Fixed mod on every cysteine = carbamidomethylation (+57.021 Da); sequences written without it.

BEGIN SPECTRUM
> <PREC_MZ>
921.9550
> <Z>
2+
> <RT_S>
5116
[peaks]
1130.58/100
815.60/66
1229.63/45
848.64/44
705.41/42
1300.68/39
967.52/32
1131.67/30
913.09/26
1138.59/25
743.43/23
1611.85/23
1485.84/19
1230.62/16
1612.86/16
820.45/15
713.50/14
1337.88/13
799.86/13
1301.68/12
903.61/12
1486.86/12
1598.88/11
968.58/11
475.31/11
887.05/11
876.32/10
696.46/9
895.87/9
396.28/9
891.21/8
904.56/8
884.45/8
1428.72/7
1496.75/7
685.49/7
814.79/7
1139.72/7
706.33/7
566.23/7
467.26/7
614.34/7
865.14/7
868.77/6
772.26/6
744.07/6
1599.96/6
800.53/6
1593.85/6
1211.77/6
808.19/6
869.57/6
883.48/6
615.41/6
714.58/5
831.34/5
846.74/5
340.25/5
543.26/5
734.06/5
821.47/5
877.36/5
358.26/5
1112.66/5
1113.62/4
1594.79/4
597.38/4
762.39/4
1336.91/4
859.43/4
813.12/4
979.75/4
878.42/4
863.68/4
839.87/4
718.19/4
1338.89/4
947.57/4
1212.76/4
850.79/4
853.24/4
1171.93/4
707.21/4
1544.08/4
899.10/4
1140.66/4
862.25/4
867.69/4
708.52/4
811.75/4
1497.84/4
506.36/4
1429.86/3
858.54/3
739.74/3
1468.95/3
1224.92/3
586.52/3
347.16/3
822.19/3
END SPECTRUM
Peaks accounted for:
347.16 → y3
475.31 → y4
705.41 → y6
820.45 → y7
967.52 → y8
1130.58 → y9
1229.63 → y10
1300.68 → y11
1428.72 → y12
1485.84 → y13
743.43 → y13++
1598.88 → y14
799.86 → y14++
848.64 → y15++
358.26 → b3
543.26 → b5
614.34 → b6
713.50 → b7
1138.59 → b10
1496.75 → b13
1611.85 → b14
1112.66 → y9-H2O
340.25 → b3-H2O
597.38 → b6-NH3
696.46 → b7-NH3
858.54 → b8-H2O
859.43 → b8-NH3
1593.85 → b14-H2O
685.49 → a7
913.09 → precursor-H2O++
706.33 → y6 13C
714.58 → b7 13C
821.47 → y7 13C
968.58 → y8 13C
1131.67 → y9 13C
1139.72 → b10 13C
1230.62 → y10 13C
1301.68 → y11 13C
1429.86 → y12 13C
1486.86 → y13 13C
1497.84 → b13 13C
1599.96 → y14 13C
1612.86 → b14 13C
First choice: FPLGQAVYFDTEKDGR
How sure: high, 99%
Runners-up: none close
PTMs: none
Formula: C84H123N21O26
Calculated mass: 1841.8948 Da
Precursor error: +0.3 ppm
Backbone bonds with an ion: 13 of 15
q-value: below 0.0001
Protein: Aerobic glycerol-3-phosphate dehydrogenase (glpD, Q99UH2)
Location: 264-279
Organism: Staphylococcus aureus
Order taken from the database: T11-E12, G15-R16

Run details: The origin of the sample is Staphylococcus aureus subsp. aureus str. Newman. Conditions of this sample: strain: Newman; material: cells; medium: chemically defined medium without methionine; treatment: methionine addition after methionine deprivation; dose: 10 mM methionine; time: 60 min after methionine addition; method: Orbitrap Elite, label-free. Protein digestion was performed with trypsin. Tandem mass spectra were obtained by CID. Low-resolution MS/MS; allow 0.5 m/z on fragment masses.